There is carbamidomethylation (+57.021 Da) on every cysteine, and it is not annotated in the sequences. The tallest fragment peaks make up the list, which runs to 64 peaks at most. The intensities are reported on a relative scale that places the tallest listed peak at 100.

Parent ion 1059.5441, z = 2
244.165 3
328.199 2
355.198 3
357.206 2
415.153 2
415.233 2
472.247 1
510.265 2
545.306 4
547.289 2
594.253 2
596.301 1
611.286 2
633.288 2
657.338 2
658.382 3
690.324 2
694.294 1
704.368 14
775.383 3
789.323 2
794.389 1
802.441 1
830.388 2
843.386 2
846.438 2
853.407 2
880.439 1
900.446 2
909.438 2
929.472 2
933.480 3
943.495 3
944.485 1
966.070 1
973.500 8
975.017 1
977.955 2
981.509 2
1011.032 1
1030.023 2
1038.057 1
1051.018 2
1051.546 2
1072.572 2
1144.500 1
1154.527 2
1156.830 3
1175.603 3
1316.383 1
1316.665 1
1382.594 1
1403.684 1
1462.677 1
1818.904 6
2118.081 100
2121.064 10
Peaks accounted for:
* 2118.08 = p
* 704.37 = y6
* 973.50 = y18++
* 545.31 = b5
* 658.38 = b6
* 933.48 = b9
* 943.50 = y9
* 1175.60 = b11
* 415.23 = internal PFLG
* 1051.02 = p-NH3++
* 846.44 = y8
* 900.45 = y17-H2O++
* 909.44 = y17++
* 802.44 = b8
* 1316.67 = y12
* 1403.68 = y13
Best match: TAKPFLGSMNQPAAPFSPTR (secure)
Modified residues: none | Molecular formula: C95H148N26O27S | Intensity explained: 64% | Backbone bonds with an ion: 10 of 19 | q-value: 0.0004 | Protein: Synaptopodin-2 (Synpo2, Q91YE8) | Residues: 580-599 | Species: Mus musculus | Order not fixed by the main ion series: T1-A2, P4-F5, N10-Q11, P15-R20

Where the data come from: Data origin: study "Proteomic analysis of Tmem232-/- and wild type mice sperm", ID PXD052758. Sampled organism(s): Mus musculus. Sample details: material: sperm from caudal epididymis; time: 8 weeks old; multiplexed genotypes: Tmem232 knockout and wild type. Digestion of the proteins employed trypsin. Instrument of acquisition: timsTOF Pro. Fragments with a clear isotope pattern were recalculated as singly charged ions.